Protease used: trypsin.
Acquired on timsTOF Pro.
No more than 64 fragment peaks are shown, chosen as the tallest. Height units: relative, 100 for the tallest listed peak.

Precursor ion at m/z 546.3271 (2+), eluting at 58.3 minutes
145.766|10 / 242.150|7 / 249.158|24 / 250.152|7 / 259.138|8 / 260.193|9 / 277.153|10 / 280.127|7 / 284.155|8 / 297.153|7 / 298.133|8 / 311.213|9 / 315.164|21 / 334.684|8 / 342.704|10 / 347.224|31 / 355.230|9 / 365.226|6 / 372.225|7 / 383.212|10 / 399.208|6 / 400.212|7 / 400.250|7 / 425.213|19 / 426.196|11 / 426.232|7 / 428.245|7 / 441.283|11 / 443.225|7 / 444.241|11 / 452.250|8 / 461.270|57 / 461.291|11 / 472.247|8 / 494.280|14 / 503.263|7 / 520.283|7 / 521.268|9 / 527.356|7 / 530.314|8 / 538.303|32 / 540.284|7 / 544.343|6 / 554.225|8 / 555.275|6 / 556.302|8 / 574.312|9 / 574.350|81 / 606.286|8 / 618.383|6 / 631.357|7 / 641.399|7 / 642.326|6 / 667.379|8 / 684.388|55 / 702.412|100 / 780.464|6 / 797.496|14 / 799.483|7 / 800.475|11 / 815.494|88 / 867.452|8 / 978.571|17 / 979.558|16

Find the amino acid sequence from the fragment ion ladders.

The neutral mass of the precursor (m/z 546.3271, 2+) is 1090.640 Da.

y ions in order from the C-terminus, measured from water plus a proton (19.018):
y2 260.193: +241.175 = a mass that would fit K + L/I
y3 347.224: +87.031 = S
y4 461.270: +114.046 = N
y5 574.350: +113.080 = L/I
y6 702.412: +128.062 = Q
y7 815.494: +113.082 = L/I
y8 978.571: +163.077 = Y
Between the last y ion and the whole peptide (MH+): 113.08 = L/I

Reading, N- to C-terminus: LYLQLNS(241.175 Da) (unresolved stretches are given as masses). Mass does not tell L from I, so L stands for either.

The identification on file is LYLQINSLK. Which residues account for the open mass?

241.175 = LK (calculated 241.179)
Peptide mass: 1090.639 Da (calculated).

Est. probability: 0.99
Assignments:
* 260.193 = y2
* 347.224 = y3
* 461.270 = y4
* 574.350 = y5
* 702.412 = y6
* 815.494 = y7
* 978.571 = y8
* 277.153 = b2
* 444.241 = y4-NH3
* 684.388 = y6-H2O
* 342.704 = y6-H2O++
* 797.496 = y7-H2O
* 259.138 = b2-H2O
* 372.225 = b3-H2O
* 249.158 = a2
* 242.150 = int(LQ)
* 297.153 = int(INS-H2O)
* 315.164 = int(INS)
* 355.230 = int(LQI)
* 428.245 = int(INSL)
* 443.225 = int(QINS)